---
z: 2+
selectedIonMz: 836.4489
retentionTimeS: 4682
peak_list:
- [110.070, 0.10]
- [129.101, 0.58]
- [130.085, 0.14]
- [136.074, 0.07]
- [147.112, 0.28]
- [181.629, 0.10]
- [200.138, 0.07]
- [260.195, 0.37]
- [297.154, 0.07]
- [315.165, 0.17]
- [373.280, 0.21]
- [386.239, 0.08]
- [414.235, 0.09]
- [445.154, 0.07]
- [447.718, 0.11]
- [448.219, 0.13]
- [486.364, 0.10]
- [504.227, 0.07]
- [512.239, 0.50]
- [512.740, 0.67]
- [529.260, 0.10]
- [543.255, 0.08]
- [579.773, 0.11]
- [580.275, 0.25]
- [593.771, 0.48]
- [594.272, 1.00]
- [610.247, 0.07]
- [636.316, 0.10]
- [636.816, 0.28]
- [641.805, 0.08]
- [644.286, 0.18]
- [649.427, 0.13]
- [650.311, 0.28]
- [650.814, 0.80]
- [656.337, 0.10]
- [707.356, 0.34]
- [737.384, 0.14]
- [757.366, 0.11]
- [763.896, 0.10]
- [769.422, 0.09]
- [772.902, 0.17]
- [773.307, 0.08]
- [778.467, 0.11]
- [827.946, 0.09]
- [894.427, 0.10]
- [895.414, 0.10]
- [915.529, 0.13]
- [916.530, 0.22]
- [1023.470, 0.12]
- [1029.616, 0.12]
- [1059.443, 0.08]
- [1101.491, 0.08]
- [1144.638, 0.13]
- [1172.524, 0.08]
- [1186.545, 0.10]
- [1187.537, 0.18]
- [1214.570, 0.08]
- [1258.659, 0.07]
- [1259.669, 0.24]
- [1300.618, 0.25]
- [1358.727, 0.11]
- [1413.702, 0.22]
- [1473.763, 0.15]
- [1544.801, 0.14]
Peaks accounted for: 110.070 = immonium H; 129.101 = y1-H2O+; 130.085 = y1-NH3+; 136.074 = immonium Y; 147.112 = y1+; 200.138 = b2+; 260.195 = y2+; 297.154 = b3-H2O+; 315.165 = b3+; 373.280 = y3+; 386.239 = a4+; 414.235 = b4+; 445.154 = int(DVDD); 447.718 = b8++; 486.364 = y4+; 512.239 = b9++; 529.260 = b5+; 543.255 = int(IHEY); 593.771 = b10++; 641.805 = b11-NH3++; 644.286 = b6+; 649.427 = y5+; 650.311 = b11++; 757.366 = b7+; 778.467 = y6+; 894.427 = b8+; 915.529 = y7+; 1023.470 = b9+; 1258.659 = y10+
Sequences that fit:
* KADVDDIHEYLLLK | almost certain, 99%
Matched intensity: 42% | Precursor neutral mass: 1670.883 Da | Cleavage: one end was not made by the enzyme | Order taken from the database: K1-A2

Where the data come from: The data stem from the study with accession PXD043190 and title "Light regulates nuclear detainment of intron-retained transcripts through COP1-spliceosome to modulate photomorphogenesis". Source species: Arabidopsis thaliana. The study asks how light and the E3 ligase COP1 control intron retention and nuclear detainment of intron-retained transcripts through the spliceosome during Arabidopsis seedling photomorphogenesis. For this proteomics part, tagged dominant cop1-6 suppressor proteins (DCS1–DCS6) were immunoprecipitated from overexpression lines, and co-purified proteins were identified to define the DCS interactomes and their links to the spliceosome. Conditions of this sample: genotype: DCS2 overexpression (YFP tag); treatment: immunoprecipitation bait DCS2 (YFP tag). Proteolysis was carried out with trypsin. Acquired on Orbitrap Fusion with HCD.